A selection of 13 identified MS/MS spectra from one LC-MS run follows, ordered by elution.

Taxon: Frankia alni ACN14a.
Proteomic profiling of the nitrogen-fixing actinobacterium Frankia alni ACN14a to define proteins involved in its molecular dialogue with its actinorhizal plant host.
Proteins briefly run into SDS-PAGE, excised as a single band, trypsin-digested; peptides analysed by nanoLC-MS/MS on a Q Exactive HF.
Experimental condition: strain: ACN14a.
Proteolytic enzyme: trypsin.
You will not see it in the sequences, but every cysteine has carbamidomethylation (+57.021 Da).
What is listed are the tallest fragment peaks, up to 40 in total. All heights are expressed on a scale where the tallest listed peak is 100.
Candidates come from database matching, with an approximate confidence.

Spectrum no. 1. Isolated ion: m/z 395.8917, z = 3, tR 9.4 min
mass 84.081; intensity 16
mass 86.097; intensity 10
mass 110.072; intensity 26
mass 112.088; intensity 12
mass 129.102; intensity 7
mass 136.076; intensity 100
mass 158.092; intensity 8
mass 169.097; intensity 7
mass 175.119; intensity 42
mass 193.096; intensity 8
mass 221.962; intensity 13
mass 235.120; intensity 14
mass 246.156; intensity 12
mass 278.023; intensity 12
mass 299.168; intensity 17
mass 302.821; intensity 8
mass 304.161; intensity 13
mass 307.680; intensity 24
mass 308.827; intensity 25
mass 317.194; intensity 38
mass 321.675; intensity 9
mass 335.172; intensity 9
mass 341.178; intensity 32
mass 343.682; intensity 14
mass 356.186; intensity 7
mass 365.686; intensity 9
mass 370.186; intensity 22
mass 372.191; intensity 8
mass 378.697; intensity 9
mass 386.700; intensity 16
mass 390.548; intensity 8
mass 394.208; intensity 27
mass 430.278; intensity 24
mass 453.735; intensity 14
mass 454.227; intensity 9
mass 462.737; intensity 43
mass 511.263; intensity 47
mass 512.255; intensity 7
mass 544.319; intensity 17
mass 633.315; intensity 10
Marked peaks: immonium Y 136.076, y1 175.119, y3 317.194, immonium H 110.072, y4 430.278, b6-NH3++ 370.186, y5 544.319, immonium K-NH3 84.081, immonium R-NH3 112.088, y2 246.156, immonium L/I 86.097, b6++ 378.697, b5++ 321.675, y1-NH3 158.092
Top candidate: KRHGYNLAAR (very strong, 99%)
Backbone bonds with an ion: 5 of 9
Protein's organism: Frankia alni

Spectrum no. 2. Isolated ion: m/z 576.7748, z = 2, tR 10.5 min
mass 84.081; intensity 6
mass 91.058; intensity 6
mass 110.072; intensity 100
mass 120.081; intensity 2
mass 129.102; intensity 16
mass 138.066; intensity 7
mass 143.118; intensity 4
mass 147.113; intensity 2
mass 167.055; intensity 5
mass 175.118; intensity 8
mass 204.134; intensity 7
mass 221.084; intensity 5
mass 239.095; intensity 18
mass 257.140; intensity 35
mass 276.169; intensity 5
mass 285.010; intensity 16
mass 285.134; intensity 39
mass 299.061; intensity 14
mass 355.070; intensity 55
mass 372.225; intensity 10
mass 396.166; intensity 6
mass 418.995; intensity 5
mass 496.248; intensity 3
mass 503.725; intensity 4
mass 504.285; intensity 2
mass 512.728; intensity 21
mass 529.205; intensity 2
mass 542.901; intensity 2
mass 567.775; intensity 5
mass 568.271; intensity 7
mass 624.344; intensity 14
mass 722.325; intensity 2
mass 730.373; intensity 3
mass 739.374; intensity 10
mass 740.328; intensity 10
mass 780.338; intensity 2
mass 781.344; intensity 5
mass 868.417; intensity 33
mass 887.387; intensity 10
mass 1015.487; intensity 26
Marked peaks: immonium H 110.072, b2 285.134, a2 257.140, y7 868.417, y8 1015.487, y1-H2O 129.102, y5 624.344, y6 739.374, precursor-H2O++ isotope 568.271, immonium K-NH3 84.081, b3-H2O 396.166, precursor-H2O++ 567.775, b8++ 503.725, y1 147.113, immonium F 120.081, b4 529.205
Top candidate: HFEDSAYRK (very strong, 99%)
Backbone bonds with an ion: 5 of 8
Protein's organism: Frankia alni

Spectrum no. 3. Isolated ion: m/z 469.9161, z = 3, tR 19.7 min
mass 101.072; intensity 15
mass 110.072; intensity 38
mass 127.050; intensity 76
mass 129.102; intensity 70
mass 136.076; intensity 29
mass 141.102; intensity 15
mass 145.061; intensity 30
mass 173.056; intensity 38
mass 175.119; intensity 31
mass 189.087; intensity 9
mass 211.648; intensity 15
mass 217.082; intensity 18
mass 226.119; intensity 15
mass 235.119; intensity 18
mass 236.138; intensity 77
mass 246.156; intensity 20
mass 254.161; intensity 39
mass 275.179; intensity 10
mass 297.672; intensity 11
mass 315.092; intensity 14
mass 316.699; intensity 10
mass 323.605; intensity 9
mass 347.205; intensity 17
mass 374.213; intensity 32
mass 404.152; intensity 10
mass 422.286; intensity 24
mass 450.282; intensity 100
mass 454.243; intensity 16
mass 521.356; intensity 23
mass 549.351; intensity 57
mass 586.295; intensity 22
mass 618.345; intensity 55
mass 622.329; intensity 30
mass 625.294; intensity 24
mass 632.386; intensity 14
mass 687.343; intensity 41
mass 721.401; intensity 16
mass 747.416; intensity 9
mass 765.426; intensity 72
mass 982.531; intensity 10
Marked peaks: PRPV internal 450.282, y4++ 236.138, PRPVV internal 549.351, y11++ 618.345, y6 687.343, b2 173.056, y3 374.213, y1 175.119, a2 145.061, b6 622.329, y5 586.295, y2 246.156, b7 721.401, y4-NH3 454.243, immonium Q 101.072, y9 982.531
Top candidate: GDPRPVVTDPQAR (very strong, 99%)
Backbone bonds with an ion: 9 of 12
Protein's organism: Frankia alni

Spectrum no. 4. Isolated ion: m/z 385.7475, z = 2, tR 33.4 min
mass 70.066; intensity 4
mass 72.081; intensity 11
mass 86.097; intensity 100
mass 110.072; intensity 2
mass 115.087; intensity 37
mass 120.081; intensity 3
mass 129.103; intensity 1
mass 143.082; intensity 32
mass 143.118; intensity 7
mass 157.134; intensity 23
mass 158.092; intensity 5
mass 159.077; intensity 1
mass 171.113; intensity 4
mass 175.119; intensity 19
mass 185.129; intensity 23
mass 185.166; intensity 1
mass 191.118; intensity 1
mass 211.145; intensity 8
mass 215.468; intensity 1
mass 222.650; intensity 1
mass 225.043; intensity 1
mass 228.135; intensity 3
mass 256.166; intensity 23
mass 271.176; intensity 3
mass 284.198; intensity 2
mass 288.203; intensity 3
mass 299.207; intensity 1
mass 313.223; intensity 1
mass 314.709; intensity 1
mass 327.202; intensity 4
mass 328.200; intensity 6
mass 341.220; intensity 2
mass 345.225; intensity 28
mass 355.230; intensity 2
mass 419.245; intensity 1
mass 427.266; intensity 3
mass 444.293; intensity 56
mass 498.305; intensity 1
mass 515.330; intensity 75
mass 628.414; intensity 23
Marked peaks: immonium L/I 86.097, y5 515.330, y4 444.293, a2 115.087, b2 143.082, y3 345.225, AL internal 185.129, b3 256.166, AL-CO internal 157.134, y6 628.414, y1 175.119, immonium V 72.081, AV-CO internal 143.118, y3-NH3 328.200, y1-NH3 158.092, AV internal 171.113, b4 327.202, y4-NH3 427.266, y2-NH3 271.176, AVG internal 228.135, y2 288.203, LAVG internal 341.220, LAV internal 284.198, y4++ 222.650, a4 299.207, y5-NH3 498.305, y6++ 314.709
Top candidate: AALAVGLR (very strong, 99%)
Backbone bonds with an ion: 6 of 7
Protein's organism: Frankia alni

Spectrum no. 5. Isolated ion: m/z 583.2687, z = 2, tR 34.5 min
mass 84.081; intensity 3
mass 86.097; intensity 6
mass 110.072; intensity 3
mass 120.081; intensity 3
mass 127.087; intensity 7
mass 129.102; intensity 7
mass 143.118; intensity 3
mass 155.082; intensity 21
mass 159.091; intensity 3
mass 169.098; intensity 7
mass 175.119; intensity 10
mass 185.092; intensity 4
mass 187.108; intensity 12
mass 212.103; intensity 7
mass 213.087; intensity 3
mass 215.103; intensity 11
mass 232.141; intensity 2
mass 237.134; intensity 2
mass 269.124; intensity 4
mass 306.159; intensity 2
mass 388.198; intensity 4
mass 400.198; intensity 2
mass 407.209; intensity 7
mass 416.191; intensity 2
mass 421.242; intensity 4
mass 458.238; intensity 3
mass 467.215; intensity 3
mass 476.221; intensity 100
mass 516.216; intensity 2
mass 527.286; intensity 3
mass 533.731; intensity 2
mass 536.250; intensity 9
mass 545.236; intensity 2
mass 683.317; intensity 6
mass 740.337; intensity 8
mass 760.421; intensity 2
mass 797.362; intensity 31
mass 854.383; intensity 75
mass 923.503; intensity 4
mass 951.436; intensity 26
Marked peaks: y9++ 476.221, y8 854.383, y7 797.362, y9 951.436, PG internal 155.082, a2 187.108, b2 215.103, y1 175.119, y4 536.250, y6 740.337, y3 407.209, PG-CO internal 127.087, PGG internal 212.103, y5 683.317, PGGG internal 269.124, DP-CO internal 185.092, y9-H2O++ 467.215, immonium F 120.081, DP internal 213.087, y10++ 533.731, PGGGFE internal 545.236, PGGGF internal 416.191, y2 306.159
Top candidate: VDPGGGFETMR (very strong, 99%)
Backbone bonds with an ion: 10 of 10
Protein's organism: Frankia alni

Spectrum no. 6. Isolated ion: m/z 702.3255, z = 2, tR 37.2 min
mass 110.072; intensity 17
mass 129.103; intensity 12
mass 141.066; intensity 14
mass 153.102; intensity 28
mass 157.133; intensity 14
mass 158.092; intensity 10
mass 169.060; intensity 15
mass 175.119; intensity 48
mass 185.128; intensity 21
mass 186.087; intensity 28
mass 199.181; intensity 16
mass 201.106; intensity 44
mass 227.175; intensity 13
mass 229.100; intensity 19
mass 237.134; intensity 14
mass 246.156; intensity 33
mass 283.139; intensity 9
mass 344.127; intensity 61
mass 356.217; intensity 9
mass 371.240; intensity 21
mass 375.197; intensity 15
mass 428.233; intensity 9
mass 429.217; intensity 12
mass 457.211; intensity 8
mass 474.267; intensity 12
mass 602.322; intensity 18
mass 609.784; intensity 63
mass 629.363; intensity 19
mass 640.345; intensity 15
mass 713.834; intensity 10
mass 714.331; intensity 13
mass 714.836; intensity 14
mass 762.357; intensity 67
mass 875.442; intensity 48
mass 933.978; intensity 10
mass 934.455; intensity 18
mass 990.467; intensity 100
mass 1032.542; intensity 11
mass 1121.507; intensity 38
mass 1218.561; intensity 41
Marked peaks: y8 990.467, y6 762.357, y10++ 609.784, PMD internal 344.127, y7 875.442, y1 175.119, PM-CO internal 201.106, y10 1218.561, y9 1121.507, y2 246.156, b2 186.087, PM internal 229.100, y5 602.322, y3 375.197, b2-NH3 169.060, y7-H2O++ 429.217, y4 474.267, a2 158.092, b3 283.139, PMDI internal 457.211
Top candidate: ANPMDICQVEAR (very strong, 99%)
Backbone bonds with an ion: 10 of 11
Protein's organism: Frankia alni

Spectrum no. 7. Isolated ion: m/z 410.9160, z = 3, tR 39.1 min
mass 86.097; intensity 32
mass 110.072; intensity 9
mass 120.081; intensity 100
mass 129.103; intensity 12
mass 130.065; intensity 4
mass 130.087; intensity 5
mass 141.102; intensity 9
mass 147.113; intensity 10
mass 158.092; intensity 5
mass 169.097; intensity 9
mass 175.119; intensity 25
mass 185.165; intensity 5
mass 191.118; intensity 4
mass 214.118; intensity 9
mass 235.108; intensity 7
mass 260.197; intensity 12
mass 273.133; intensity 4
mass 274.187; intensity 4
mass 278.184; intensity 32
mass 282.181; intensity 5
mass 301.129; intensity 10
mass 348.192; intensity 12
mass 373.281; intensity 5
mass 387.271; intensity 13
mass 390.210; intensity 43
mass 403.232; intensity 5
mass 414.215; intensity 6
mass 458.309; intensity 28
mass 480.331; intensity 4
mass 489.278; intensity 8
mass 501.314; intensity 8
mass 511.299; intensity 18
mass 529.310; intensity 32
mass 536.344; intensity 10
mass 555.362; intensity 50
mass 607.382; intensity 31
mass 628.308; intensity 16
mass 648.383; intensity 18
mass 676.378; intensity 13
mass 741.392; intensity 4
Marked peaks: immonium F 120.081, y5 555.362, b5 529.310, immonium L/I 86.097, y5++ 278.184, y4 458.309, y1 175.119, b5-H2O 511.299, a6 648.383, y3 387.271, b6 676.378, PA internal 169.097, PA-CO internal 141.102, a5 501.314, SF internal 235.108, PAL internal 282.181, y1-NH3 158.092, y2 274.187
Top candidate: RIATSFPALVR (very strong, 99%)
Backbone bonds with an ion: 6 of 10
Protein's organism: Frankia alni
Probable co-eluting peptide: GGVAYLLK/2 at m/z 410.75, with y1 147.113, b3 214.118, y2 260.197, y3 373.281, y4 536.344, y5 607.382

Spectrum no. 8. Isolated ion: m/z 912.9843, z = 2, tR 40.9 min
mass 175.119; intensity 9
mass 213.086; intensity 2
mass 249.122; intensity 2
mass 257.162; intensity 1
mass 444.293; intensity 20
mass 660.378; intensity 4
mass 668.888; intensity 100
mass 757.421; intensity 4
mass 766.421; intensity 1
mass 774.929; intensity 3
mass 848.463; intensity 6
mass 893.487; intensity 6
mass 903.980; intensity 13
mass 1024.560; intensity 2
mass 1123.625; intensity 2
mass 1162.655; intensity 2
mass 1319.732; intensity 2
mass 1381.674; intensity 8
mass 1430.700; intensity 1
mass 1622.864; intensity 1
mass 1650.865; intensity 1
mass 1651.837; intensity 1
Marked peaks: y12++ 668.888, y4 444.293, precursor-H2O++ 903.980, y1 175.119, b12 1381.674, y15++ 848.463, y7 757.421, y14++ 774.929, y9-NH3 1024.560, y10-NH3 1123.625, PD internal 213.086, y12-NH3 1319.732, a2 249.122, y14-NH3++ 766.421, y2-NH3 257.162
Top candidate: EFPDPVVQRPTDAVVR (strong, 90%)
Backbone bonds with an ion: 6 of 15
Protein's organism: Frankia alni

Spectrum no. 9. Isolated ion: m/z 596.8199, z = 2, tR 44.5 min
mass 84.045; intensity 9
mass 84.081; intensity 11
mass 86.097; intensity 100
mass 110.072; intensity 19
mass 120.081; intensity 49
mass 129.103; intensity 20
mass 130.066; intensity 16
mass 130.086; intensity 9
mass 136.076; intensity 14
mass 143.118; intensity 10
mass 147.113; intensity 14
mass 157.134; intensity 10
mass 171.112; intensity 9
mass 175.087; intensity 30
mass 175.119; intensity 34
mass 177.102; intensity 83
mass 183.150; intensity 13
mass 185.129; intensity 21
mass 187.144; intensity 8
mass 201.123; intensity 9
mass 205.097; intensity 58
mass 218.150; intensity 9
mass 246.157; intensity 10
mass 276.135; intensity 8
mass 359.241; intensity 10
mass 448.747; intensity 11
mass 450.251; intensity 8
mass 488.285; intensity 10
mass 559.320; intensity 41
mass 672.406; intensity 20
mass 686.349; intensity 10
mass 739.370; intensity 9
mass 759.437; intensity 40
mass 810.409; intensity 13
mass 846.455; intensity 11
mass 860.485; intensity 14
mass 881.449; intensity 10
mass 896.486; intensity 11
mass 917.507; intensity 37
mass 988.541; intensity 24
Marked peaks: immonium L/I 86.097, a2 177.102, b2 205.097, immonium F 120.081, y5 559.320, y7 759.437, y9 917.507, y1 175.119, y10 988.541, IA internal 185.129, y6 672.406, y8 860.485, y3 359.241, IA-CO internal 157.134, y2 246.157, y4 488.285, SI internal 201.123, immonium E-H2O 84.045, b3 276.135, y9-H2O++ 450.251
Top candidate: GFAGTSIAEIAR (very strong, 99%)
Backbone bonds with an ion: 10 of 11
Protein's organism: Frankia alni

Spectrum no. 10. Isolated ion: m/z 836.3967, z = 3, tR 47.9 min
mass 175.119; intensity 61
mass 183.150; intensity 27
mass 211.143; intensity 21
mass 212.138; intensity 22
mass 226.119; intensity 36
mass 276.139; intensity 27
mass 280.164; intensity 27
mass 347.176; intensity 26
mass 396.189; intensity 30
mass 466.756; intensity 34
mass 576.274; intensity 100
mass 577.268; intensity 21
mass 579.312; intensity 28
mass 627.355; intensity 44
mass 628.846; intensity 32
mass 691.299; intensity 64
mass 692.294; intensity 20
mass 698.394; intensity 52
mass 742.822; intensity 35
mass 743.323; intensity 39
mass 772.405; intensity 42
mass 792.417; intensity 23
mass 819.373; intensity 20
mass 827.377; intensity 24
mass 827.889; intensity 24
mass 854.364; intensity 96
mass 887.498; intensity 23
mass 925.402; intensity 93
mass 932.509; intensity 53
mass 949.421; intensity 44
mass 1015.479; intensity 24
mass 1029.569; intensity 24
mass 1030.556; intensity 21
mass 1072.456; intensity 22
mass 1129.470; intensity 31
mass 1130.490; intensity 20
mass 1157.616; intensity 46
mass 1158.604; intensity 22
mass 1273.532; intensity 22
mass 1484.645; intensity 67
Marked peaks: y6 576.274, y8 854.364, y9 925.402, y15 1484.645, y7 691.299, y1 175.119, y20++ 949.421, y15++ isotope 743.323, b3 226.119, y15++ 742.822, PL-CO internal 183.150, y13 1273.532, PL internal 211.143
Top candidate: GAPLSIAPGSATPNGSGFAYDGGSAER (strong, 90%)
Backbone bonds with an ion: 9 of 26
Protein's organism: Frankia alni

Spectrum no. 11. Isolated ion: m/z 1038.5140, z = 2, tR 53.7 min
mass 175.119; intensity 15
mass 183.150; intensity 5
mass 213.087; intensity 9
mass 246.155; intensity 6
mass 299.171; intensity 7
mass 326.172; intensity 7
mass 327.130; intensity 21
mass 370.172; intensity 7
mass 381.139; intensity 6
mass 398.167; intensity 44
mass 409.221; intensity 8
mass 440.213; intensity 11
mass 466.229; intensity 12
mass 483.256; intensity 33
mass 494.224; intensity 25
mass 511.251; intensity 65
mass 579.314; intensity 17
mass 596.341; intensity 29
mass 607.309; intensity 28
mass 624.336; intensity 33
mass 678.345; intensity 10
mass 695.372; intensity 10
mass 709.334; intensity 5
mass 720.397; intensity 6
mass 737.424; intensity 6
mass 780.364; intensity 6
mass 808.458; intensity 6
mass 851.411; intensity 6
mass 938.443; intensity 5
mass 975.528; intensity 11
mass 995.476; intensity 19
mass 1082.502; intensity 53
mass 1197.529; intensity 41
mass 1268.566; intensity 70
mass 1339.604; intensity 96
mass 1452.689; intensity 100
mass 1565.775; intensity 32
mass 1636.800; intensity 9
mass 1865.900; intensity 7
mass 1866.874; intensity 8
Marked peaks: y14 1452.689, y13 1339.604, y12 1268.566, b5 511.251, y10 1082.502, PDNA internal 398.167, y11 1197.529, b6 624.336, a5 483.256, y15 1565.775, a6 596.341, b6-NH3 607.309, b5-NH3 494.224, PDN internal 327.130, y9 995.476, y1 175.119, b4 440.213, y16 1636.800, PD internal 213.087, y3 409.221, b3 326.172, y18 1865.900, NAI internal 299.171, b7 737.424, y2 246.155, b7-NH3 720.397, y7 851.411, b8 808.458, y5 709.334, y8 938.443, a2 183.150
Top candidate: LPDNAILAADSGSAANWYAR (very strong, 99%)
Backbone bonds with an ion: 16 of 19
Protein's organism: Frankia alni

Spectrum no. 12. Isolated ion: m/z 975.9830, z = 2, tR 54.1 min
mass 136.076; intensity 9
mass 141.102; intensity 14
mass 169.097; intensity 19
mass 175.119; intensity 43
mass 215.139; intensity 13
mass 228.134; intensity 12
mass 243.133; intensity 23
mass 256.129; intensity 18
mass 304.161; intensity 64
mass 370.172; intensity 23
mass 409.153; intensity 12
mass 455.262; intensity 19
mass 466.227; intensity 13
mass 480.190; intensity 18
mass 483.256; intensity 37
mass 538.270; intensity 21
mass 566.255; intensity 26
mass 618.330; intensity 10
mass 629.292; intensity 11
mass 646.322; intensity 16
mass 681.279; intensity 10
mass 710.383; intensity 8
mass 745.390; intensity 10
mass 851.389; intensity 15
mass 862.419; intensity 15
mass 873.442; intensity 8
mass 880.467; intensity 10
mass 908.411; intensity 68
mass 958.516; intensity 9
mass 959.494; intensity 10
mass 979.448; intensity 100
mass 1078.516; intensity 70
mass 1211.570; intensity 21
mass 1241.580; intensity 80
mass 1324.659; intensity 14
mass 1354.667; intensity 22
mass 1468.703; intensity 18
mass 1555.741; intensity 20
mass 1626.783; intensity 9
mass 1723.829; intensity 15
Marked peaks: y9 979.448, y11 1241.580, y10 1078.516, y8 908.411, y2 304.161, y1 175.119, b6 483.256, y4 566.255, PASN internal 370.172, y12 1354.667, y14 1555.741, PA internal 169.097, a6 455.262, PAS internal 256.129, y13 1468.703, PASNLY internal 646.322, y16 1723.829, y16++ 862.419, y7 851.389, PA-CO internal 141.102, b3 228.134, y5 681.279, immonium Y 136.076, y15 1626.783, b8 710.383, b9 873.442
Top candidate: AGVPASNLYVAGGLDFDER (very strong, 99%)
Backbone bonds with an ion: 14 of 18
Protein's organism: Frankia alni

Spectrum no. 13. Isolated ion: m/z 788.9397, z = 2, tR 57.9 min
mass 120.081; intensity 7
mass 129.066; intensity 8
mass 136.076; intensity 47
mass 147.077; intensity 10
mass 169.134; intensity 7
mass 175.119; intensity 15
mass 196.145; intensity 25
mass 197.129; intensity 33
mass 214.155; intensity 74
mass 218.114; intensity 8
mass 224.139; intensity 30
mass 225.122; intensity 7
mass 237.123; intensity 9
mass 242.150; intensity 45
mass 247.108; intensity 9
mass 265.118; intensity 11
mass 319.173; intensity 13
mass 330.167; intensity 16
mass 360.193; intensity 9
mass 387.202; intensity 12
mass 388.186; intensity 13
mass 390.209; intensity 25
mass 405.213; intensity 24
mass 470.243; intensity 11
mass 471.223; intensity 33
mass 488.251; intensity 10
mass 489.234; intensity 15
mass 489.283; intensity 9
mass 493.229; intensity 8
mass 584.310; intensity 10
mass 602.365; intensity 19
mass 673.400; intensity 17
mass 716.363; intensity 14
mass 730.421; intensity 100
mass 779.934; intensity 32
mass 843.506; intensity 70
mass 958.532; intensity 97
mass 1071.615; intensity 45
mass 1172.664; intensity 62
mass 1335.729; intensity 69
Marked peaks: y8 730.421, y10 958.532, a2 214.155, y9 843.506, y13 1335.729, y12 1172.664, immonium Y 136.076, y11 1071.615, b2 242.150, precursor-H2O++ 779.934, b2-H2O 224.139, y4 390.209, b3 405.213, y6 602.365, y7 673.400, TLD internal 330.167, y1 175.119, b4-NH3 489.234, b6-H2O 716.363, b3-NH3 388.186, y3 319.173, b3-H2O 387.202, YT internal 265.118, b4-H2O 488.251, y5 489.283, YT-H2O internal 247.108, YT-CO internal 237.123, YTLD internal 493.229, GA internal 129.066, b2-NH3 225.122
Top candidate: QLYTLDLGALVAGSR (very strong, 99%)
Backbone bonds with an ion: 12 of 14
Protein's organism: Frankia alni